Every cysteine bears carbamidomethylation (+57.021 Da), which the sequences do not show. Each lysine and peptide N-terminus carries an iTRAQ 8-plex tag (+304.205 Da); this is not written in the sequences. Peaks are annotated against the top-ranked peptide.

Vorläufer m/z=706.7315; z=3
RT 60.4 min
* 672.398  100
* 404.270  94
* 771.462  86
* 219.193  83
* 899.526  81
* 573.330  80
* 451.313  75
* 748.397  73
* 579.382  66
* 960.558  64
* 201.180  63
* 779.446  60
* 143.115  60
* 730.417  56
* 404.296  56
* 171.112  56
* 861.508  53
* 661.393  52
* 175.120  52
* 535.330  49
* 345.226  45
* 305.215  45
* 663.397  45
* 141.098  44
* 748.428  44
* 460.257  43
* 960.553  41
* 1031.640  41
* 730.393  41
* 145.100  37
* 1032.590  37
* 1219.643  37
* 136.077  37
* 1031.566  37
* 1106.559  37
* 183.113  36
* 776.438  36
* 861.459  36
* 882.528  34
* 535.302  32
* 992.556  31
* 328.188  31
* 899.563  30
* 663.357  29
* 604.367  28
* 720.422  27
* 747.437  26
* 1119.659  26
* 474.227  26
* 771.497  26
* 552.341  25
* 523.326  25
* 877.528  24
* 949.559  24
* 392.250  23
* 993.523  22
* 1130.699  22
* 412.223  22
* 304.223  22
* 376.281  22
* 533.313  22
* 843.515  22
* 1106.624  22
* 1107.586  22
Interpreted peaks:
175.120: y1 +R
345.226: y3 +AV
460.257: y4 +D
573.330: y5 +L
672.398: y6 +V
771.462: y7 +V
899.526: y8 +Q
535.330: b2 +VM
877.528: b5 +QLT
992.556: b6 +D
1219.643: b8 +NI
328.188: y6-NH3 2+
663.357: y12-NH3 2+
376.281: a1
305.215: tag ion
Putative IDs:
1. VMQLTDNIQVVLDAVR (prob. 99%)
Calculated monoisotopic mass: 2117.1821 Da | Backbone bonds with an ion: 10 of 15 | Residues whose order the peaks leave open: V1-M2, Q3-T5, N7-I8, A14-V15

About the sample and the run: Organism of origin: Arachis hypogaea. Conditions of this sample: run type: fraction series; material: shell; extract: high-pH reversed-phase peptide fraction; itraq channels: mixed treatment conditions. The proteins underwent trypsin digestion. MS instrument: TripleTOF 5600.